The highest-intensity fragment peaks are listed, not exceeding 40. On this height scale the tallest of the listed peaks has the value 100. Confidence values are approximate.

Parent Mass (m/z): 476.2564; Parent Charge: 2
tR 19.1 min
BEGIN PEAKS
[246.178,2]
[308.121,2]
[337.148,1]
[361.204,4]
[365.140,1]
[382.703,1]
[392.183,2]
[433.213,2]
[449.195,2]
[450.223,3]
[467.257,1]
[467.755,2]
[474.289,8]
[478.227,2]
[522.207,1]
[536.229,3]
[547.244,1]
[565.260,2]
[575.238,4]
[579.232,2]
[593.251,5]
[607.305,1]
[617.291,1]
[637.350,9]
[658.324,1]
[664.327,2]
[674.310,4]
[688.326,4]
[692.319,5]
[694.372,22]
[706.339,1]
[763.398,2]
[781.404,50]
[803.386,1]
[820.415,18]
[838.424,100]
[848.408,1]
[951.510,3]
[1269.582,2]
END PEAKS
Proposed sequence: LGSGYIDVK
Confidence: confident, 99%
Calculated mass: 950.5073 Da
Error: -9.5 ppm
Protein match: Amino acid permease/ SLC12A domain-containing protein (PDIGIT_LOCUS15159, A0A9W4XSH6)
Taxon: Periconia digitata
Neutral mass: 950.498 Da
Order not shown by the fragments: V8-K9
Identified fragments:
* 838.42 = y8
* 781.40 = y7
* 694.37 = y6
* 820.42 = y8-18
* 637.35 = y5
* 474.29 = y4
* 361.20 = y3
* 688.33 = b7-18
* 951.51 = precursor
* 308.12 = SGY internal
* 763.40 = y7-18
* 478.23 = b5
* 246.18 = y2
* 706.34 = b7
* 467.26 = precursor-18^2
* 365.14 = GSGY internal

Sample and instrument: Species of origin: Periconia digitata. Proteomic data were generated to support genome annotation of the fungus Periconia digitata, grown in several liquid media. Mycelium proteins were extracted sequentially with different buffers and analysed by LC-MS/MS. The sample: strain: Y3 (CNCM I-4278); material: mycelium. Proteolysis: trypsin. MS instrument: timsTOF Pro.